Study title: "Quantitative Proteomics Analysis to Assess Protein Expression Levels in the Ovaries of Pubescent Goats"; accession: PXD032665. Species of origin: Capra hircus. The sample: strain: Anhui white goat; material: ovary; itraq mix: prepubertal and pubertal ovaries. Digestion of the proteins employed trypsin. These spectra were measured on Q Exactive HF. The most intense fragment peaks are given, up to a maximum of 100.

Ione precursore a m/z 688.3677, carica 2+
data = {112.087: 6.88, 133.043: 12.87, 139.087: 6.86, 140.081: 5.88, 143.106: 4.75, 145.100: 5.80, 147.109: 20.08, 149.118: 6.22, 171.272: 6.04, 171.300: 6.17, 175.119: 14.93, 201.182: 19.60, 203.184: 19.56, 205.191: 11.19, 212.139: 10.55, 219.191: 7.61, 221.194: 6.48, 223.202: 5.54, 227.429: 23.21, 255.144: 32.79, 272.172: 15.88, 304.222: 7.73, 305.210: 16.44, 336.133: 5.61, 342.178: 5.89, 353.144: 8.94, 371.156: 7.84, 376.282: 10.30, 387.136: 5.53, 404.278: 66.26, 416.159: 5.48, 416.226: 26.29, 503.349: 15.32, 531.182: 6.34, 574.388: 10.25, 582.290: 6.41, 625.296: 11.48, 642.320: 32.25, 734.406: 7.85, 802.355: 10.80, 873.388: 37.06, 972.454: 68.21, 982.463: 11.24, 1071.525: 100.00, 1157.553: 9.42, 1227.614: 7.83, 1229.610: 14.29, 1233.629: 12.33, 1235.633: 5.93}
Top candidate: [+304.2054]-VVAC[+57.0215]PEGSPR
Est. probability: 99%
PTMs: an iTRAQ 8-plex tag on the N-terminus and carbamidomethylation on C4
Calculated monoisotopic mass: 1374.7232 Da
Precursor mass error: -1.7 ppm
Explained intensity: 53%
Backbone bonds with an ion: 7 of 9
Interpreted peaks: y9 (972.454), b1 (404.278), y8 (873.388), y2-NH3 (255.144), y6 (642.320), y4 (416.226), whole tag (305.210), y2 (272.172), b2 (503.349), y1 (175.119), immonium C(cam) (133.043), y6-NH3 (625.296), y7 (802.355), a1 (376.282), b3 (574.388), b4 (734.406), PEGS internal (371.156), immonium R-NH3 (112.087), y3-NH3 (342.178), C[+57.0215]PE internal (387.136)